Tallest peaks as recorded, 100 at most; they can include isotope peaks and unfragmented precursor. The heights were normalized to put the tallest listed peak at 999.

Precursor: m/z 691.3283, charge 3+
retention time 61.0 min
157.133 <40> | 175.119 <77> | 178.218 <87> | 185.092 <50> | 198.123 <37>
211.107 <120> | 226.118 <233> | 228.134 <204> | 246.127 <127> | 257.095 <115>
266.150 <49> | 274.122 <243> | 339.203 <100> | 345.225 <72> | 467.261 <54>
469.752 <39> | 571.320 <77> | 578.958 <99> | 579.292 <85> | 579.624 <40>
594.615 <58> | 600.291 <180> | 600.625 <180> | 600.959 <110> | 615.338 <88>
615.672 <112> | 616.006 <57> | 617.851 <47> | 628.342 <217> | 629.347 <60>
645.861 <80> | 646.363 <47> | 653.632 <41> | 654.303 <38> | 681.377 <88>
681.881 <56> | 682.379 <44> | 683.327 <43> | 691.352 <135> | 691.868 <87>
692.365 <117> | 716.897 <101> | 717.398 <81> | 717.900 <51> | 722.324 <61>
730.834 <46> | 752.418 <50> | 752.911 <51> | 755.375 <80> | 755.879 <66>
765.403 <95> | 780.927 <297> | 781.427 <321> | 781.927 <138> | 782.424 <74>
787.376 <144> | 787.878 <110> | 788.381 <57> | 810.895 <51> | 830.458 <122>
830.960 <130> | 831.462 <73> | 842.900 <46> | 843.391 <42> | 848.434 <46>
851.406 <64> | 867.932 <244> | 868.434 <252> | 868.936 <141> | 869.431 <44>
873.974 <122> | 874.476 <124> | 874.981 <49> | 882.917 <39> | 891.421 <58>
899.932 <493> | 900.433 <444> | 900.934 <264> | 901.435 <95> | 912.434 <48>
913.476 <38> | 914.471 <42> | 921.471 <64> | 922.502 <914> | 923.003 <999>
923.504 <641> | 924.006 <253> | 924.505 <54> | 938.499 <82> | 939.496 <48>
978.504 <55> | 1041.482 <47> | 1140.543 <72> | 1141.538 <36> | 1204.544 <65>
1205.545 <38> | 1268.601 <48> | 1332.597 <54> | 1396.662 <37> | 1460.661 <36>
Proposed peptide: IC(cam)PQLQQYEM(ox)HGPEGLR
Estimated probability: 0.99
Also possible: nothing close
Modified residues: carbamidomethylation on C2 and oxidation on M10 | Elemental formula: C88H138N26O28S2 | Cleavages seen: 14 of 16 | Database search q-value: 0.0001 | Precursor neutral mass: 2070.963 Da | Stretches of unproven order: P13-E14, G15-L16
Annotated peaks: y1 (175.119) | a2 (246.127) | b2 (274.122) | int(PQL) (339.203) | y3 (345.225) | int(PQLQ) (467.261) | y5 (571.320) | y15³⁺ (600.291) | y15³⁺ isotope (600.625) | y15³⁺ 2nd isotope (600.959) | y6 (628.342) | y6 isotope (629.347) | y16³⁺ (653.632) | y12-NH3²⁺ (722.324) | y12²⁺ (730.834) | y13-CH4SO²⁺ (755.375) | y13-CH4SO²⁺ isotope (755.879) | y7 (765.403) | y13²⁺ (787.376) | y13²⁺ isotope (787.878) | y13²⁺ 2nd isotope (788.381) | y14-NH3²⁺ (842.900) | y8-CH4SO (848.434) | y14²⁺ (851.406) | y15-CH4SO²⁺ (867.932) | y15-CH4SO²⁺ isotope (868.434) | y15-CH4SO²⁺ 2nd isotope (868.936) | y15-CH4SO²⁺ 3rd isotope (869.431) | y15-NH3²⁺ (891.421) | y15²⁺ (899.932) | y15²⁺ isotope (900.433) | y15²⁺ 2nd isotope (900.934) | y15²⁺ 3rd isotope (901.435) | y8 (912.434) | y9 (1041.482) | y10-CH4SO (1140.543) | y10-CH4SO isotope (1141.538) | y10 (1204.544) | y10 isotope (1205.545) | y11-CH4SO (1268.601) | y11 (1332.597) | y12-CH4SO (1396.662) | y12 (1460.661)

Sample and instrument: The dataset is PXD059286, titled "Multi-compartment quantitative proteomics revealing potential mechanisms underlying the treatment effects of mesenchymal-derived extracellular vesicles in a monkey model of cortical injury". The biological material was derived from Macaca mulatta. The sample: material: depleted plasma; health: cortical injury of primary motor cortex; time: 14 days after injury (before second infusion). The digestion used trypsin. These are HCD spectra acquired on Orbitrap Fusion Lumos.